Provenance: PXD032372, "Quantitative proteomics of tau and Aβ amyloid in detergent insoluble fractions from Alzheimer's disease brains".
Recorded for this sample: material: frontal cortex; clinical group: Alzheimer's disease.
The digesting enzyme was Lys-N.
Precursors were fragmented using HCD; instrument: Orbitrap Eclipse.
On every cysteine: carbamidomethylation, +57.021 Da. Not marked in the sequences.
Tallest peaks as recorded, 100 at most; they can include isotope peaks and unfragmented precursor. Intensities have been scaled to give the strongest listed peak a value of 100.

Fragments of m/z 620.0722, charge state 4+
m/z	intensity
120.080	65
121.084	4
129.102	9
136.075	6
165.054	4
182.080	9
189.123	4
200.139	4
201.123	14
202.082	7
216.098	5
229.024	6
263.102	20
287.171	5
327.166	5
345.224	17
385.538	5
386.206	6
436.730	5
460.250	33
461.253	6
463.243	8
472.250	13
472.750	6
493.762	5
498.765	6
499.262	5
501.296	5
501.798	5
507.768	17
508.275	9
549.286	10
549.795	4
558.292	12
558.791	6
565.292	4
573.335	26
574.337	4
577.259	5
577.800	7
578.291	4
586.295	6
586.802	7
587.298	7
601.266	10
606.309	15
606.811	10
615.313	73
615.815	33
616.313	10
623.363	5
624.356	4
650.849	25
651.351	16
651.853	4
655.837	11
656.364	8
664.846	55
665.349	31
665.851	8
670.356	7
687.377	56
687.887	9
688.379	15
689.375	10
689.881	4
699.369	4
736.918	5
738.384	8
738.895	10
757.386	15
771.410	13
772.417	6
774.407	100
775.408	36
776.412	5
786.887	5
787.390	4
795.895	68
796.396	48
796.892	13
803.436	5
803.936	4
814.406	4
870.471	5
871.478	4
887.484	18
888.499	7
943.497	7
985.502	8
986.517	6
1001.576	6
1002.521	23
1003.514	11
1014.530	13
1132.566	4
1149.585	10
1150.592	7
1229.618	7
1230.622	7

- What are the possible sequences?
  KRGTGGVDTAATGGVFDISNLDRLG - 0.99

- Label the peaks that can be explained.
  120.080 -> immonium F, 121.084 -> immonium F isotope, 189.123 -> y2, 201.123 -> IS internal, 202.082 -> SN internal, 216.098 -> GTG internal, 263.102 -> FD internal, 287.171 -> y5^2+, 345.224 -> y3, 386.206 -> b8^2+, 436.730 -> b9^2+, 460.250 -> y4, 461.253 -> y4 isotope, 463.243 -> b10-H2O^2+, 472.250 -> b10^2+, 472.750 -> b10^2+ isotope, 498.765 -> b11-H2O^2+, 499.262 -> NLDR internal, 507.768 -> b11^2+, 508.275 -> b11^2+ isotope, 549.286 -> b12-H2O^2+, 558.292 -> b12^2+, 558.791 -> b12^2+ isotope, 573.335 -> y5, 574.337 -> y5 isotope, 577.800 -> b13-H2O^2+, 578.291 -> b13-NH3^2+, 586.802 -> b13^2+, 587.298 -> b13^2+ isotope, 606.309 -> b14-H2O^2+, 606.811 -> b14-H2O^2+ isotope, 615.313 -> b14^2+, 615.815 -> b14^2+ isotope, 616.313 -> b14^2+ 2nd isotope, 655.837 -> b15-H2O^2+, 664.846 -> b15^2+, 665.349 -> b15^2+ isotope, 665.851 -> b15^2+ 2nd isotope, 670.356 -> y6-NH3, 687.377 -> y6, 688.379 -> y6 isotope, 738.384 -> b16^2+, 757.386 -> y7-NH3, 771.410 -> b8, 772.417 -> b8 isotope, 774.407 -> y7, 775.408 -> y7 isotope, 776.412 -> y7 2nd isotope, 786.887 -> b17-H2O^2+, 787.390 -> b17-H2O^2+ isotope, 795.895 -> b17^2+, 796.396 -> b17^2+ isotope, 796.892 -> b17^2+ 2nd isotope, 870.471 -> y8-NH3, 871.478 -> y8-NH3 isotope, 887.484 -> y8, 943.497 -> b10, 1002.521 -> y9, 1014.530 -> b11, 1132.566 -> y10-NH3, 1149.585 -> y10, 1150.592 -> y10 isotope, 1229.618 -> b14, 1230.622 -> b14 isotope